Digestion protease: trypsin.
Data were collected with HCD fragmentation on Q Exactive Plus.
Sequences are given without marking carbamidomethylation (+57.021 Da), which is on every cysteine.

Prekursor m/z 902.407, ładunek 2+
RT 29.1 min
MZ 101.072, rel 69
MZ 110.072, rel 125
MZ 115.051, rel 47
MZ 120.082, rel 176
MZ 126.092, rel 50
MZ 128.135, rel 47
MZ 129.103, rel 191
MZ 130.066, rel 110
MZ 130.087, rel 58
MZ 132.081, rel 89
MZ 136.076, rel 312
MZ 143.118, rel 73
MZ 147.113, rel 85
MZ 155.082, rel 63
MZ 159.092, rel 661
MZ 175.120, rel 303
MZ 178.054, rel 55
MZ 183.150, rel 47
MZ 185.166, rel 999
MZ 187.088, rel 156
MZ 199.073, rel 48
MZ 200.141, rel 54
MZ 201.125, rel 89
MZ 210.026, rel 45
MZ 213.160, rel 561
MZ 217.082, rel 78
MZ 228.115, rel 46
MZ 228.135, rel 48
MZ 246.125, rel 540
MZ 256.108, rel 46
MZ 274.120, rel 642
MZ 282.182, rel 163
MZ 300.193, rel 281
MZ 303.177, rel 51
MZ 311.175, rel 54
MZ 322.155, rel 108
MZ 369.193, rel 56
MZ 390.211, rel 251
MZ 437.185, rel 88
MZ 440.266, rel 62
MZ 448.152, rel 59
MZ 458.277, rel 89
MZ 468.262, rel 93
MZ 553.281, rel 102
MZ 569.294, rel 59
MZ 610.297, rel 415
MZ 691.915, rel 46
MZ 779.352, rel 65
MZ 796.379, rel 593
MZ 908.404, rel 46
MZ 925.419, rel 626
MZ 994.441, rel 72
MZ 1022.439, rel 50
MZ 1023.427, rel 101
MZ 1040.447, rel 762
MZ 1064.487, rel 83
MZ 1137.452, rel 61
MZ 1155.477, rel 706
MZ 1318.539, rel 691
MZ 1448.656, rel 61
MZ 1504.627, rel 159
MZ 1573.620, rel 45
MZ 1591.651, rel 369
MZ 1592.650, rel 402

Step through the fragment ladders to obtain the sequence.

For the precursor at m/z 902.407 in charge state 2+, the neutral mass is 1802.799 Da.

y series, read from the C-terminus, beginning at water plus a proton (19.018):
y1 175.120: +156.102 = R
y2 303.177: +128.057 = Q
y3 390.211: +87.034 = S
y4 553.281: +163.070 = Y
y5 610.297: +57.016 = G
y6 796.379: +186.082 = W
y7 925.419: +129.040 = E
y8 1040.447: +115.028 = maybe D
y9 1155.477: +115.030 = D
y10 1318.539: +163.062 = Y
y11 1504.627: +186.088 = W
y12 1591.651: +87.024 = S
From: last y ion; to: whole peptide (MH+); difference: 212.16 = a gap (could be L/I + V, in either order)

We read the b series from the N-terminus, starting from a proton (1.007):
b2 213.160: +212.153 = a gap (could be L/I + V, in either order)
b3 300.193: +87.033 = S

Together the steps give [gap 212.153]SWYD[gap 115.028]EWGYSQR, with each open stretch written as its mass.

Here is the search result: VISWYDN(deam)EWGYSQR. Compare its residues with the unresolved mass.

The gap of 212.153 is VI, calculated 212.152.
The gap of 115.028 is N(deam), calculated 115.027.
Its calculated mass is 1802.790 Da, and the precursor gives 1802.799.

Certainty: 99%
Assigned peaks: a2 at 185.166; y8 at 1040.447; y9 at 1155.477; y10 at 1318.539; imm. W at 159.092; int SW at 274.120; y7 at 925.419; y6 at 796.379; b2 at 213.160; int SW-28 at 246.125; y5 at 610.297; y12+i at 1592.650; y12 at 1591.651; imm. Y at 136.076; y1 at 175.120; b3 at 300.193; y3 at 390.211; b3-18 at 282.182; y11 at 1504.627; y4 at 553.281; y8-17 at 1023.427; b4-18 at 468.262; int IS at 201.125; int SWY at 437.185; imm. Q at 101.072; y6-17 at 779.352; y2 at 303.177; y8-18 at 1022.439; int SW-18 at 256.108